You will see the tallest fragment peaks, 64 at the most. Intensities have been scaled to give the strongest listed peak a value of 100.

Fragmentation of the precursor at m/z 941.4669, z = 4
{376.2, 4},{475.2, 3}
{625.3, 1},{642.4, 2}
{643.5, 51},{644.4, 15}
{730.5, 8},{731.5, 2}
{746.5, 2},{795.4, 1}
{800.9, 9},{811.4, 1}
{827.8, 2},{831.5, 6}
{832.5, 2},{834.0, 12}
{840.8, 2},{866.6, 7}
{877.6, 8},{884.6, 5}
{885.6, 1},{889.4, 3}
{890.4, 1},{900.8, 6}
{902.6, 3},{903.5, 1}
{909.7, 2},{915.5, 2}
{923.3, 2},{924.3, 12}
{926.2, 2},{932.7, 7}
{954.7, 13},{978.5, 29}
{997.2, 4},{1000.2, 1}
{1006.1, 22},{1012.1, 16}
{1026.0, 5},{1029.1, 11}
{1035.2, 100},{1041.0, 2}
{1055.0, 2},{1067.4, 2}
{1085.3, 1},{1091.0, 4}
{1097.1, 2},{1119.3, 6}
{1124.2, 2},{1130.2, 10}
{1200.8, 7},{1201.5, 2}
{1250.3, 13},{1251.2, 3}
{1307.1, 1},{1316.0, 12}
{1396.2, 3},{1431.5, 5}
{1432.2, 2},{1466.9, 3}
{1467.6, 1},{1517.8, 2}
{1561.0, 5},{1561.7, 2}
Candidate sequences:
1) [TMT6plex]-QEDSSLPLDGETEHPPFQYVMC[Carbamidomethyl]AATSPAVK[TMT6plex], 99%
PTMs: a TMT 6/10/11-plex tag on the N-terminus, carbamidomethylation on C22 and a TMT 6/10/11-plex tag on K30
Molecular formula: C159[13C]8H258N38[15N]2O54S2
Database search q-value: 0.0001
Taxon: Homo sapiens
Measured neutral mass: 3761.838 Da
Residues whose order the peaks leave open: Q1-L6, P7-Q18, C22-A23, P27-A28
Annotation: y(1) (376.2); y(2) (475.2); y(4) (643.5); y(5) (730.5); y(6) (831.5); y(7) (902.6); b(6) (889.4); b(18)(2+) (1119.3); b(19)(2+) (1200.8); b(20)(2+) (1250.3); b(21)(2+) (1316.0); b(23)(2+) (1431.5); b(24)(2+) (1466.9); b(26)(2+) (1561.0); b(15)-H2O(2+) or b(15)-NH3(2+) (924.3); y(4) iso1 (644.4); y(5) iso1 (731.5); y(6) iso1 (832.5); b(6) iso1 (890.4); y(7) iso1 (903.5)

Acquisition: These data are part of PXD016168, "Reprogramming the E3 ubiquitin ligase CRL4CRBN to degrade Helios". The biological material was derived from Homo sapiens. The sample: run type: fraction series; strain: Jurkat; material: cells; health: T-cell acute lymphoblastic leukemia cell line; time: 4 hours; tmt channels: vehicle (DMSO) x3, ALV1 1 µM, ALV2 1 µM; fraction: 6. The digestion used trypsin. Note that the data were acquired on Orbitrap Fusion Lumos with CID fragmentation. The fragment scans are low resolution (about ±0.5 m/z).